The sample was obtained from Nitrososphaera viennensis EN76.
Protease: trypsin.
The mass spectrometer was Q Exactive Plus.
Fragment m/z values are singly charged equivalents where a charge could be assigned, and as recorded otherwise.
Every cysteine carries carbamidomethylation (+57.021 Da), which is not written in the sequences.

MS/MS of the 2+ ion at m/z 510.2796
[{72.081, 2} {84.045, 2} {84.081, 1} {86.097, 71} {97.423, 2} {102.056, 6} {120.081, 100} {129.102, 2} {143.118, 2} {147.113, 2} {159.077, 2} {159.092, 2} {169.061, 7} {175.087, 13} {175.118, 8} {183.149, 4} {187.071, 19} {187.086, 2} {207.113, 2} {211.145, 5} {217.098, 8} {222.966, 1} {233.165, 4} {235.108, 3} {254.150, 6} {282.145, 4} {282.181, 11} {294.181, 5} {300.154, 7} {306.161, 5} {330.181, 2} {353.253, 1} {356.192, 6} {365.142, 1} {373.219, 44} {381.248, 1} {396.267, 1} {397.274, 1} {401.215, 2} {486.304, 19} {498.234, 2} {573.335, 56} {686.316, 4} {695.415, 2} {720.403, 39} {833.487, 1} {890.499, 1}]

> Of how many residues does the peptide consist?
Number of residues: 9.

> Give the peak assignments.
y1 = 175.118, y3 = 373.219, y4 = 486.304, y5 = 573.335, y6 = 720.403, y7 = 833.487, y8 = 890.499, b2 = 187.071, b3 = 300.154, y3-NH3 = 356.192, b2-H2O = 169.061, b3-H2O = 282.145, a1 = 102.056, a2 = 159.077, internal-LP-CO = 183.149, internal-FS-CO = 207.113, internal-LP = 211.145, internal-FS-H2O = 217.098, internal-FS = 235.108, immonium E-H2O = 84.045, immonium L/I = 86.097, immonium F = 120.081

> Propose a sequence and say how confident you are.
EGLFSLPTR 99%

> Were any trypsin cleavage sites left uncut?
Count: 0.